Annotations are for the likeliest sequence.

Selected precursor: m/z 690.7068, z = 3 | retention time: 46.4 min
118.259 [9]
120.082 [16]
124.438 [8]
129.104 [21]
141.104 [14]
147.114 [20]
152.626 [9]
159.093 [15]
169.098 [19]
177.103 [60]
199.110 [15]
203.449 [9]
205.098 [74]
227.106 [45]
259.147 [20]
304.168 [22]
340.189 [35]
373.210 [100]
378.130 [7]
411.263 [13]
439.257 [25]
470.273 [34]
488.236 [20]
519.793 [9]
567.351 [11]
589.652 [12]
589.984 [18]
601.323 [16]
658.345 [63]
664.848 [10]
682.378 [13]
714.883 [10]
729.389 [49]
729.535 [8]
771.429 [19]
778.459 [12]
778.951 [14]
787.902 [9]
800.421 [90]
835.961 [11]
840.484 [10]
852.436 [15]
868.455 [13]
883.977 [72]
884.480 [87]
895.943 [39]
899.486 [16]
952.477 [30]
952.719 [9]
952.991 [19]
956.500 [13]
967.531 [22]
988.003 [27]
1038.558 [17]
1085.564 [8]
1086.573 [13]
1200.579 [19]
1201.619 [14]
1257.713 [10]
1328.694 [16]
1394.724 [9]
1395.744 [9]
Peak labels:
Imm-F 120.08
y1-H2O 129.10
y1 147.11
Imm-W 159.09
a2 177.10
internal-PE-CO 199.11
b2 205.10
internal-PE 227.11
b3 304.17
internal-PEL 340.19
y3 373.21
internal-VPEL 439.26
y4 488.24
internal-PELVK 567.35
y16³⁺ 589.65
y16³⁺ M+1 589.98
y5 601.32
y6 658.35
y12²⁺ 664.85
internal-PELVKD 682.38
y7 729.39
y8 800.42
y16²⁺ 883.98
y16²⁺ M+1 884.48
y9 899.49
b9-H2O 967.53
y10 1085.56
y12 1328.69
b13-NH3 1395.74
Proposed peptide: GFVPELVKDWVAAGLDPEK
Confidence in the match: high
Molecular formula: C97H148N22O28
Calculated monoisotopic mass: 2069.0833 Da
Precursor mass error: +7.3 ppm
From protein: Tryptophan--tRNA ligase (trpS, A0A4P6HIJ7)
Precursor neutral mass: 2069.099 Da
Order not shown by the fragments: G1-F2, P4-V7, K8-D9, P17-E18

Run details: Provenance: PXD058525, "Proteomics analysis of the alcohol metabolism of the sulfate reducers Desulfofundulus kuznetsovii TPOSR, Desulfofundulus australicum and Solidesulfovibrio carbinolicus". Conditions of this sample: material: cells; genotype: wild type; treatment: electron donor: ethanol; dose: 20 mM; medium: sulfate basal medium with cobalt and vitamin B12; time: mid-exponential phase. Digested with trypsin. MS/MS on Orbitrap Exploris 480, fragmentation by HCD.